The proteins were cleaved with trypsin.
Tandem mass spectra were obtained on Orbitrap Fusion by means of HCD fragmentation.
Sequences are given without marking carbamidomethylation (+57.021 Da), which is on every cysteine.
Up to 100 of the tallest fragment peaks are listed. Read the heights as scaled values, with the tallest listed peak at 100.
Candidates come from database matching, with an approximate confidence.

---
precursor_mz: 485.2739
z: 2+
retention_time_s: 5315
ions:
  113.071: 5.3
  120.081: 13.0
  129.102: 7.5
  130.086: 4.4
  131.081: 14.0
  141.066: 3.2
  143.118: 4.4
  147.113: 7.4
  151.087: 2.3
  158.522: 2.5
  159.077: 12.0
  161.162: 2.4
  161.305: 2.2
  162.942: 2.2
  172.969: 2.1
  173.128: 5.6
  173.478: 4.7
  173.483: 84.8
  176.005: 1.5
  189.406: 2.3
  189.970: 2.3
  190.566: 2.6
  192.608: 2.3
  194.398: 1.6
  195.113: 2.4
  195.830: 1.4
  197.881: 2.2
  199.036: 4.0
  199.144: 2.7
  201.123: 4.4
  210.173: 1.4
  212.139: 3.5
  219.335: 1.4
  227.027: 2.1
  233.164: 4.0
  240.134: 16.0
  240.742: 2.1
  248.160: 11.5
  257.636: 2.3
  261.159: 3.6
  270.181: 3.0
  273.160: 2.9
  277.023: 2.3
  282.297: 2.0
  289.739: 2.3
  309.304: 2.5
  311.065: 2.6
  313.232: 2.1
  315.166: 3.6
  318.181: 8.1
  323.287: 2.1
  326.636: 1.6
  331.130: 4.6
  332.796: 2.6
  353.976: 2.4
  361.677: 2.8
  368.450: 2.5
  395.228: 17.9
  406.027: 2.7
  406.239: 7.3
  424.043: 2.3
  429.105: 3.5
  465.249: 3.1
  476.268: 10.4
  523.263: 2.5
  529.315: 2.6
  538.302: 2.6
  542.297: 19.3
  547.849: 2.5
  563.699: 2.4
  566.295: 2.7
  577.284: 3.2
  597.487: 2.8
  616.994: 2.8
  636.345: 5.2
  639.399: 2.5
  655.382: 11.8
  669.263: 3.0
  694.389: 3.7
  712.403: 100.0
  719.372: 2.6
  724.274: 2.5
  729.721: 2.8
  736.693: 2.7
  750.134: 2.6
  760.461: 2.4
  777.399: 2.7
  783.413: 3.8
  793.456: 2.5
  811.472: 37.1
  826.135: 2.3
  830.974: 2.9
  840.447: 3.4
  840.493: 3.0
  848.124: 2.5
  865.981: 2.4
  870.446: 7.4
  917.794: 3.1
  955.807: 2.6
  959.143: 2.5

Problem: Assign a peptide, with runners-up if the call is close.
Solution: GTVGLFFTK
How sure: 0.99
Not ruled out: -

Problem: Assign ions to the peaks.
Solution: 120.081 imm F, 129.102 y1-H2O, 130.086 y1-NH3, 131.081 a2, 141.066 b2-H2O, 147.113 y1, 159.077 b2, 173.128 internal TV-CO, 201.123 internal TV, 233.164 internal LF-CO, 240.134 b3-H2O, 248.160 y2, 261.159 internal LF, 270.181 internal VGL, 315.166 b4, 318.181 internal GLF, 395.228 y3, 406.239 y7++, 465.249 internal GLFF, 476.268 precursor-H2O++, 542.297 y4, 655.382 y5, 694.389 y6-H2O, 712.403 y6, 793.456 y7-H2O, 811.472 y7